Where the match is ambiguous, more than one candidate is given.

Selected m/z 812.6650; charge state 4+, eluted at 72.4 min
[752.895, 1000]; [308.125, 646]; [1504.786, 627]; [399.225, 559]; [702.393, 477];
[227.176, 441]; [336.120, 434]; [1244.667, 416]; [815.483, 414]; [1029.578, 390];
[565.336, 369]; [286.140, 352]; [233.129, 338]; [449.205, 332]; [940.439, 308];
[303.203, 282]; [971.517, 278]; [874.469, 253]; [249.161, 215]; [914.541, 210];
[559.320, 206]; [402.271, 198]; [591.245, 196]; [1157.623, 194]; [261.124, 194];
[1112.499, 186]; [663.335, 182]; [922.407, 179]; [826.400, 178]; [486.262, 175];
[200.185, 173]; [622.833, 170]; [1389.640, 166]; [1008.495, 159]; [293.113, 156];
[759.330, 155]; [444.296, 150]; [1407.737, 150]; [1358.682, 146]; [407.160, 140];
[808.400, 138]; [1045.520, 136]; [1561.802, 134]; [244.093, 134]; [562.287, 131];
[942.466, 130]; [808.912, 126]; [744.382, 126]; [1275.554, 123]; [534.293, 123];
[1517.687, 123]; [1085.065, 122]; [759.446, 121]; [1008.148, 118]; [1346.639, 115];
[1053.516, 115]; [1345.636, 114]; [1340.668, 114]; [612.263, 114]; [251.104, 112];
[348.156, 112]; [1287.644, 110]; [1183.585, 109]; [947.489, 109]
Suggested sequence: ILD[Carbamidomethyl]YINEYKEYLEPYSQDVLHYVGVK, leaning; alternatively [Carbamidomethyl]-ILDYINEYKEYLEPYSQDVLHYVGVK, doubtful
The doubt is over which residue is modified.
Source protein: Arylphorin (LOC113516268, Q24995) | Location: 437-462 | Taxon: Galleria mellonella
Assignments, taking the likeliest candidate:
  227.176 b2
  233.129 internal-PY-CO
  244.093 internal-NE
  251.104 internal-YS
  261.124 internal-PY
  286.140 internal-LD[Carbamidomethyl]
  293.113 internal-EY
  303.203 y3
  308.125 internal-D[Carbamidomethyl]Y-CO
  336.120 internal-D[Carbamidomethyl]Y
  348.156 internal-PYS
  399.225 b3
  402.271 y4
  407.160 internal-NEY
  449.205 internal-LD[Carbamidomethyl]Y
  534.293 a4
  562.287 b4
  565.336 y5
  591.245 internal-PYSQD
  622.833 y11++
  702.393 y6
  744.382 y13-NH3++
  752.895 y13++
  808.400 parent-NH3++++
  808.912 y14-NH3++
  815.483 y7
  914.541 y8
  1029.578 y9
  1045.520 y25+++
  1157.623 y10
  1244.667 y11
  1407.737 y12
  1504.786 y13

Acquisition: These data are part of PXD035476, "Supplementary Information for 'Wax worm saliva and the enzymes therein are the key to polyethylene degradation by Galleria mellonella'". Sampled organism(s): Galleria mellonella. Experimental condition: material: saliva; time: larva; medium: beeswax. The enzyme used for digestion was trypsin. The experiment used Q Exactive HF as its mass spectrometer.